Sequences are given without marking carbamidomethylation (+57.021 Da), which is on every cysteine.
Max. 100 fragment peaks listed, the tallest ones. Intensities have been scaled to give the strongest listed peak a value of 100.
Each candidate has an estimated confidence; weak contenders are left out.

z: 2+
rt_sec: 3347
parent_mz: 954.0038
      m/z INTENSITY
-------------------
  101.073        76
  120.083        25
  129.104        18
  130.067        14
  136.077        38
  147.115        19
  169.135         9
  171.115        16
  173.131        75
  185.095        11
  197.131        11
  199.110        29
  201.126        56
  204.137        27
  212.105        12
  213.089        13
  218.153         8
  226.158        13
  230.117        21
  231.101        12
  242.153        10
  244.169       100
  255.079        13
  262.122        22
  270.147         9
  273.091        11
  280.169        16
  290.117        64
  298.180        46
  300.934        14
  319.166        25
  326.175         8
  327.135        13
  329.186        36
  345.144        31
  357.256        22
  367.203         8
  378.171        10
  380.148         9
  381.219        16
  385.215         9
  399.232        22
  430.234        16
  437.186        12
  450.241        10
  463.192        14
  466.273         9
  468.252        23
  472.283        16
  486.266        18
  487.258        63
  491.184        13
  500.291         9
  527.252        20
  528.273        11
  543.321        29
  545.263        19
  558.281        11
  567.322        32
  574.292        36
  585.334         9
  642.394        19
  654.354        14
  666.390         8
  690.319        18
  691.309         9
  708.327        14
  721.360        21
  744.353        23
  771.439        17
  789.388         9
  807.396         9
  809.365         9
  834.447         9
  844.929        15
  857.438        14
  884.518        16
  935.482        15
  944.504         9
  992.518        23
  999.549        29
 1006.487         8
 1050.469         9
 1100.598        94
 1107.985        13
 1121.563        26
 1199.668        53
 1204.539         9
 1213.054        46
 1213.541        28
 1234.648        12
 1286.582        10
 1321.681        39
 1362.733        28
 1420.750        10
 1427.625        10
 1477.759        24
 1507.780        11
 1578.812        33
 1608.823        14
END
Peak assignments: [(147.115, "y1 +K"), (244.169, "y2 +P"), (357.256, "y3 +I"), (472.283, "y4 +D"), (543.321, "y5 +A"), (642.394, "y6 +V"), (771.439, "y7 +E"), (884.518, "y8 +L"), (999.549, "y9 +D"), (1100.598, "y10 +T"), (1199.668, "y11 +V"), (1362.733, "y12 +Y"), (1477.759, "y13 +D"), (1578.812, "y14 +T"), (201.126, "b2 +SL"), (329.186, "b3 +Q"), (430.234, "b4 +T"), (545.263, "b5 +D"), (708.327, "b6 +Y"), (807.396, "b7 +V"), (129.104, "y1-18"), (226.158, "y2-18"), (844.929, "y15-18(2+)"), (527.252, "b5-18"), (690.319, "b6-18"), (691.309, "b6-17"), (789.388, "b7-18"), (173.131, "a2"), (326.175, "int(DIP)"), (327.135, "int(QTD-18)"), (345.144, "int(QTD)"), (378.171, "int(DYV)"), (380.148, "int(TDY)"), (101.073, "immonium Q"), (136.077, "immonium Y")]
What it could be:
1. SLQTDYVTDLEVADIPK - near certain, 99%
Precursor mass error: +18.8 ppm; Share of listed intensity explained: 47%; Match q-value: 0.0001; From protein: GNAT family N-acetyltransferase (RAK27_09925, A0AAW9JTX9); Position in protein: 125-141

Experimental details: Sample conditions: material: bacterial cells; medium: meat simulation medium; time: exponential growth phase. Proteins were digested with trypsin. Setup: Q Exactive HF-X, HCD.